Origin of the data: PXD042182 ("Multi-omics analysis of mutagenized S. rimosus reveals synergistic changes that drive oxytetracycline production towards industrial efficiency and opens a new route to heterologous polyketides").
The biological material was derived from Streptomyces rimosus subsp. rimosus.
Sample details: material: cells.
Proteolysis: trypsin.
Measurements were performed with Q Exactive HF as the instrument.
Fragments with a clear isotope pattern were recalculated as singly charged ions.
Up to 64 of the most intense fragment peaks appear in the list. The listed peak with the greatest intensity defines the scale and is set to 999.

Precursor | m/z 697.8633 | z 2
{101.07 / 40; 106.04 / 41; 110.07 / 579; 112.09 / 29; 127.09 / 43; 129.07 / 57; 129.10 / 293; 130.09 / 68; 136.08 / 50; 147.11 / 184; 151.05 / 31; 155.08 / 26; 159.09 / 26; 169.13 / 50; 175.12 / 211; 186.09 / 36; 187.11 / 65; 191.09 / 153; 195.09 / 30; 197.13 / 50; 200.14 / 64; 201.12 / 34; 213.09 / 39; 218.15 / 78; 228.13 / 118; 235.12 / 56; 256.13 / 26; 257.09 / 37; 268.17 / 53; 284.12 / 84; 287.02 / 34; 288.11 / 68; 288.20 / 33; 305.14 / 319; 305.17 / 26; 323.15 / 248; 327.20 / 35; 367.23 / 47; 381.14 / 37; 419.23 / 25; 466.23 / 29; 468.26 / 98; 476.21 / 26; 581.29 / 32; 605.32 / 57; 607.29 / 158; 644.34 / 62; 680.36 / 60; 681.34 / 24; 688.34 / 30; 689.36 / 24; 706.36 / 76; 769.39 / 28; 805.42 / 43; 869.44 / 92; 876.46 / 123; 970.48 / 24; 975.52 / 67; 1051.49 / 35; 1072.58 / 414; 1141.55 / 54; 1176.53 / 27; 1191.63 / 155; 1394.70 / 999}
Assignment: GQHPVAVVGMNSAK (99%)
Elemental formula: C59H99N19O18S
Explained intensity: 54%
Cleavages seen: 10 of 13
Protein: Cholesterol esterase (SRIMR7_12310, A0ABY3YXZ9)
Residues: 72-85
Species: Streptomyces rimosus
Precursor neutral mass: 1393.712 Da
Stretches of unproven order: G1-Q2, G9-M10, N11-S12
Labelled peaks: 110.07 is immonium H | 1072.58 is y11 | 305.14 is b3-H2O | 129.10 is y1-H2O | 323.15 is b3 | 147.11 is y1 | 607.29 is y6 | 1191.63 is y12-H2O | 876.46 is y9 | 218.15 is y2 | 706.36 is y7 | 130.09 is y1-NH3 | 975.52 is y10 | 200.14 is y2-H2O | 605.32 is y12++ | 235.12 is internal HP | 268.17 is internal PVA | 197.13 is internal PV | 169.13 is internal PV-CO | 367.23 is internal PVAV | 805.42 is y8 | 101.07 is immonium Q | 186.09 is b2 | 327.20 is internal AVVG | 201.12 is y2-NH3 | 688.34 is y7-H2O | 419.23 is y4